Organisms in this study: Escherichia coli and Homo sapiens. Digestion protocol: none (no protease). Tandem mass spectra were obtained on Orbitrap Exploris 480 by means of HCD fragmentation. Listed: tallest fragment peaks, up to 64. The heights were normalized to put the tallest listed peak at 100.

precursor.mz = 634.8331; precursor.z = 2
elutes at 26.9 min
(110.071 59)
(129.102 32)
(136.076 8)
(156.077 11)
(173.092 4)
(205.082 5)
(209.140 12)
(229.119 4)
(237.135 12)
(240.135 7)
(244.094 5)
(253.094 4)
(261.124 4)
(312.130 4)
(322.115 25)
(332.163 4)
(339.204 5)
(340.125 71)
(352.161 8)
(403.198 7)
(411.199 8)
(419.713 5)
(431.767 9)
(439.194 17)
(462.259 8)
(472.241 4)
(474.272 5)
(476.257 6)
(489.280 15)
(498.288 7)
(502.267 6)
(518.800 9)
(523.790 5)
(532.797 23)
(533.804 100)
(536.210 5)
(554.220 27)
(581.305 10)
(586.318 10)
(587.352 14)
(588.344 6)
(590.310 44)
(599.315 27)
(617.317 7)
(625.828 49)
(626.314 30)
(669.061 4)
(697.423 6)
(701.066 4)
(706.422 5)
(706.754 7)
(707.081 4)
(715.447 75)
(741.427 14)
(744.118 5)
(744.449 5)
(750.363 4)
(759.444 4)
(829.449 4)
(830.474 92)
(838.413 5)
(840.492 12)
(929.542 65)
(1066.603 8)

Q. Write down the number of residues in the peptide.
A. The peptide is 11 residues long.

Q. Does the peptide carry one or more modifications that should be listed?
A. Nope.

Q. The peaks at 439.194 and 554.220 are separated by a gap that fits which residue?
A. The gap equals 115.026 and corresponds to aspartate (D), which has a residue mass of 115.027.

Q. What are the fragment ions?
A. y2 +DA 205.082; y5 +RIL 587.352; y6 +K 715.447; y7 +D 830.474; y8 +V 929.542; y9 +H 1066.603; y9++ 533.804; b3 +SDH 340.125; b4 +V 439.194; b5 +D 554.220; b7 +KR 838.413; b7++ 419.713; b8++ +I 476.257; b9++ +L 532.797; b10++ +D 590.310; b3-H2O 322.115; b5-H2O 536.210; b7-NH3++ 411.199; b9-H2O++ 523.790; b10-H2O++ 581.305; a3 312.130; prec-H2O++ 625.828; int. HV-CO 209.140; int. LD 229.119; int. HV 237.135; int. DH 253.094; int. DHV 352.161; imm H 110.071

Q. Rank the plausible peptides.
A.
1. SDHVDKRILDA	confident

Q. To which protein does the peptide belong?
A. Glyoxylate reductase/hydroxypyruvate reductase (GRHPR, Q9UBQ7, Homo sapiens), residues 60 to 70.

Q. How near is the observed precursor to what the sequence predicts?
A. -0.3 ppm, based on a calculated m/z of 634.8333.